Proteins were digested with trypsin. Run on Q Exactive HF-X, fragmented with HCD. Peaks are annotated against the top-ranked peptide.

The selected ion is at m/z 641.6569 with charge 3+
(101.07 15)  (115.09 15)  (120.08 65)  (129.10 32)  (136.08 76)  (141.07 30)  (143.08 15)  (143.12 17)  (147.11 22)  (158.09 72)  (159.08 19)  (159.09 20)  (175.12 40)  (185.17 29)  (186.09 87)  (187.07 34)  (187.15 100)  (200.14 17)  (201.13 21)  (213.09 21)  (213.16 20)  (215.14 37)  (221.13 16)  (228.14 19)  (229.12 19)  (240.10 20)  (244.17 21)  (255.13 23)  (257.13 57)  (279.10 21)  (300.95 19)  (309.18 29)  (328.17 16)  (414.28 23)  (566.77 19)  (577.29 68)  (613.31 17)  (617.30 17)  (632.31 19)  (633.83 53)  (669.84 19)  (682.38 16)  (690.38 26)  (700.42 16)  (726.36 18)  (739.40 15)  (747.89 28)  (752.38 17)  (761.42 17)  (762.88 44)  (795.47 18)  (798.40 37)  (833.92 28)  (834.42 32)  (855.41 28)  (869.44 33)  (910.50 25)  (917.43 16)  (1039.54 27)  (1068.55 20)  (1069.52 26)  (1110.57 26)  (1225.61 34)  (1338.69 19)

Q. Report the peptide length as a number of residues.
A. Its length is 18 residues.

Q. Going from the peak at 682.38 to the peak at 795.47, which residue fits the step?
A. The residue matching the gap of 113.09 is leucine or isoleucine (L/I), residue mass 113.08.

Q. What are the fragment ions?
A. 175.12 = y1 +R | 682.38 = y5 | 795.47 = y6 +L | 910.50 = y7 +D | 1039.54 = y8 +E | 1110.57 = y9 +A | 1225.61 = y10 +D | 613.31 = y10^2 | 1338.69 = y11 +L | 669.84 = y11^2 | 762.88 = y13^2 +GE | 798.40 = y14^2 +A | 833.92 = y15^2 +A | 869.44 = y16^2 +A | 186.09 = b2 +NA | 257.13 = b3 +A | 328.17 = b4 +A | 240.10 = b3-NH3 | 158.09 = a2 | 120.08 = imm. F | 834.42 = y15^2 iso1

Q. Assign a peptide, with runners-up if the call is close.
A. NAAAAGELDAEDLTFMKR
Match probability: 0.99

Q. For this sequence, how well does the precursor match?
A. Against the calculated m/z of 641.6474, the error is +14.8 ppm.

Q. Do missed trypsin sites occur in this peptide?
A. 1: after K17.